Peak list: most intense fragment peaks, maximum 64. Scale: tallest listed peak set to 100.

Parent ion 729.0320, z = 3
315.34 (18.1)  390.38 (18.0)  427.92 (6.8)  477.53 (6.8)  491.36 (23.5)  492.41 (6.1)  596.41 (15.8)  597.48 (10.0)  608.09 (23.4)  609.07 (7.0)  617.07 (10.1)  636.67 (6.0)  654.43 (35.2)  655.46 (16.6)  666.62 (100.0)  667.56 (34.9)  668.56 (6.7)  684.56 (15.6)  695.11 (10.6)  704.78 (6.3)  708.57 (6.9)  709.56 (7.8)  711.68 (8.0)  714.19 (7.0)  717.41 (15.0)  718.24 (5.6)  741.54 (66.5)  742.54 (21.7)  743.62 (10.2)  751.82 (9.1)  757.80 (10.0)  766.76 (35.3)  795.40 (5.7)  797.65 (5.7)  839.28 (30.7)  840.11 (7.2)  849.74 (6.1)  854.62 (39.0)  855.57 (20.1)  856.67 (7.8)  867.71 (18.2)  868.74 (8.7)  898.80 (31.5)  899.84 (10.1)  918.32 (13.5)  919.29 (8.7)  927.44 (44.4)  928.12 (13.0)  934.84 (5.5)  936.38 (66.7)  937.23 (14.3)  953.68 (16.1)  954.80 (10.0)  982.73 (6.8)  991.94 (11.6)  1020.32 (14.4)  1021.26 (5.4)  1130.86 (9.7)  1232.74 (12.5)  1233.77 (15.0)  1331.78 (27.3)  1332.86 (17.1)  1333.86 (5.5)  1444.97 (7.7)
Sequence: WQPAIATVDSYVISYTGE[Carbamidomethyl]K, fair, 70%
Assigned peaks:
  666.62 b12 2+
  936.38 y17 2+
  741.54 y6
  927.44 b17 2+
  854.62 y7
  766.76 b14 2+
  654.43 y5
  898.80 b16 2+
  839.28 b15-H2O 2+
  1331.78 b12
  491.36 y4
  608.09 b11-H2O 2+
  742.54 y6 isotope
  855.57 y7 isotope
  867.71 b8
  315.34 b2
  390.38 y3
  1332.86 b12 isotope
  655.46 y5 isotope
  953.68 y8
  596.41 b5
  1020.32 b18 2+
  918.32 b17-H2O 2+
  1232.74 b11
  617.07 b11 2+
  954.80 y8 isotope
  757.80 b14-H2O 2+
  868.74 b8 isotope
  709.56 y12 2+
  1444.97 b13
  714.19 b13-H2O 2+
  982.73 b9
  427.92 y7 2+
  477.53 y8 2+
  849.74 b8-H2O
  492.41 y4 isotope

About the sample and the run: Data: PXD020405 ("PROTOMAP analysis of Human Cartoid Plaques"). Species sampled: Homo sapiens. Recorded for this sample: material: carotid atherosclerotic plaque tissue; clinical group: carotid atherosclerosis; method: SDS-PAGE in-gel tryptic digest, label-free LC-MS/MS; fraction: gel band 1. Peptides were generated by digestion with trypsin. Fragmentation was done with CID. The fragment scans are low resolution (about ±0.5 m/z).